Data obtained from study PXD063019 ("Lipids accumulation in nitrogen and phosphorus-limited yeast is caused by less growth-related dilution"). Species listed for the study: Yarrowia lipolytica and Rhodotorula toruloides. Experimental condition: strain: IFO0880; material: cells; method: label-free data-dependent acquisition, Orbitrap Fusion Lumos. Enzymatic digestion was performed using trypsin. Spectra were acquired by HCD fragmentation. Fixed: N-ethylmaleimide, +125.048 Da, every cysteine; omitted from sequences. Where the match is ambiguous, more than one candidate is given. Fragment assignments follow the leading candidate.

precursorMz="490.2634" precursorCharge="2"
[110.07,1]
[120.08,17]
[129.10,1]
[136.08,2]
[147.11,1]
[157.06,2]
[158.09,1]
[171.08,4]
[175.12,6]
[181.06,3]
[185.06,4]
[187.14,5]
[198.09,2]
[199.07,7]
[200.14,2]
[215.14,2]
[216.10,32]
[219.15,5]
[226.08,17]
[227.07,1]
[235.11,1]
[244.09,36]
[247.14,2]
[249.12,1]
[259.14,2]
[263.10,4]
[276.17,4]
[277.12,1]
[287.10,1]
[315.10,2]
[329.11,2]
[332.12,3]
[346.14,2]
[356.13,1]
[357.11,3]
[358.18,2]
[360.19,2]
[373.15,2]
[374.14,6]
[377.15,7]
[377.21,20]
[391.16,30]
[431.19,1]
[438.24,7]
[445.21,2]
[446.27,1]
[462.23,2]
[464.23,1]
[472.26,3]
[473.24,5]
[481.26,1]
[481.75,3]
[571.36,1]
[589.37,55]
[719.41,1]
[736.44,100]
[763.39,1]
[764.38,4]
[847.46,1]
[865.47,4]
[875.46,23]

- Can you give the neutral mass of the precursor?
  Mass (neutral) 978.512 Da, computed as (m/z − 1.00728) × 2.

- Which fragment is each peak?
  Imm-F (120.08) | y1-NH3 (158.09) | y1 (175.12) | LT-CO internal (187.14) | LT internal (215.14) | a2 (216.10) | FV-CO internal (219.15) | b2-H2O (226.08) | b2-NH3 (227.07) | b2 (244.09) | FV internal (247.14) | EF-CO internal (249.12) | y2-NH3 (259.14) | y2 (276.17) | EF internal (277.12) | y3-NH3 (360.19) | b3-H2O (373.15) | b3-NH3 (374.14) | y3 (377.21) | b3 (391.16) | prec-H2O^2+ (481.26) | prec-NH3^2+ (481.75) | y5-H2O (571.36) | y5 (589.37) | y6-NH3 (719.41) | y6 (736.44) | y7-H2O (847.46) | y7 (865.47)

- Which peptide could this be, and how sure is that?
  1) NEFVLTTR (confidence 99%)

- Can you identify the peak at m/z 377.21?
  m/z 377.21 is identified as y3, representing the last 3 residues (TTR), charge 1+.

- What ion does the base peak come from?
  The signal at m/z 736.44 is annotated y6: the last 6 residues (FVLTTR), charge 1+.

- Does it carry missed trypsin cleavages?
  No, none.

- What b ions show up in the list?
  b2 and b3.